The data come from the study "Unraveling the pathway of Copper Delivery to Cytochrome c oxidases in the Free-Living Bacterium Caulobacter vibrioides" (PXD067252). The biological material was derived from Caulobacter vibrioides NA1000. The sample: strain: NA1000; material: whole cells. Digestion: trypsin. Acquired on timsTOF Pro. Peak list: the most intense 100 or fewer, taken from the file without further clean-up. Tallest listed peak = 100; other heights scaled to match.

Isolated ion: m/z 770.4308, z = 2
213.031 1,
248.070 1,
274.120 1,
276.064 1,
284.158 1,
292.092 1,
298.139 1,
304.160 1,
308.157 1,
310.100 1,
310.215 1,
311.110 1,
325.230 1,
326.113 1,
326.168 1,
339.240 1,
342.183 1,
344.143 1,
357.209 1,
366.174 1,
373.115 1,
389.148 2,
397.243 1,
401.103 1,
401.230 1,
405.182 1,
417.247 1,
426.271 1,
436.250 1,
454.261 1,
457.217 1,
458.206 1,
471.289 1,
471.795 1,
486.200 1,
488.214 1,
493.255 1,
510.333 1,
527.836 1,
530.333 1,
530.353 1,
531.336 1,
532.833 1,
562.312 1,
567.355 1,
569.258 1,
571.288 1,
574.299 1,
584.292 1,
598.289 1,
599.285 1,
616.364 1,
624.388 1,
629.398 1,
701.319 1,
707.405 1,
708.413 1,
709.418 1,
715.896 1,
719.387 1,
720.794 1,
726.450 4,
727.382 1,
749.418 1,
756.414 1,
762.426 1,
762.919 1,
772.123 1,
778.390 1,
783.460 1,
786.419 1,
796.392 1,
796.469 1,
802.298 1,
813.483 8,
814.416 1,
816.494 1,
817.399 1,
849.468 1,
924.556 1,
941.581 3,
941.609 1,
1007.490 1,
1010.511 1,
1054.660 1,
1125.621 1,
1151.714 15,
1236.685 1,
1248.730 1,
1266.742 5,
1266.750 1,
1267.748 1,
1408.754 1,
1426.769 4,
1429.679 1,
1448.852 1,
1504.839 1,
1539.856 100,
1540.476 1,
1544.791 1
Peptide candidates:
  LC[+57.0215]DPLKSPVILER | 99%
Modifications: carbamidomethylation on C2
Calculated monoisotopic mass: 1538.8490 Da
Share of listed intensity explained: 90%
Bonds covered: 11 of 12
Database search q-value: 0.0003
Protein: Elongation factor G (fusA, B8H414)
Taxon: Caulobacter vibrioides
Peptide ends: one end was not made by the enzyme
Residues the ladder does not order: E12-R13
Labelled peaks: 274.120 b2, 284.158 int SPV, 304.160 y2, 310.215 int PVI, 326.168 int DPL, 339.240 int PLK, 373.115 int C[+57.0215]DP, 389.148 b3, 397.243 int SPVI, 417.247 y3, 426.271 int PLKS, 458.206 a4, 471.289 y8 2+, 471.795 y8 2+ 13C, 486.200 b4, 527.836 y9 2+, 530.333 y4, 562.312 b10 2+, 567.355 y10-H2O 2+, 571.288 a5, 599.285 b5, 629.398 y5, 726.450 y6, 727.382 b6, 786.419 a7, 813.483 y7, 814.416 b7, 924.556 y8-NH3, 941.581 y8, 1054.660 y9, 1151.714 y10, 1248.730 y11-H2O, 1266.742 y11, 1267.748 y11 13C, 1408.754 y12-H2O, 1426.769 y12, 1539.856 precursor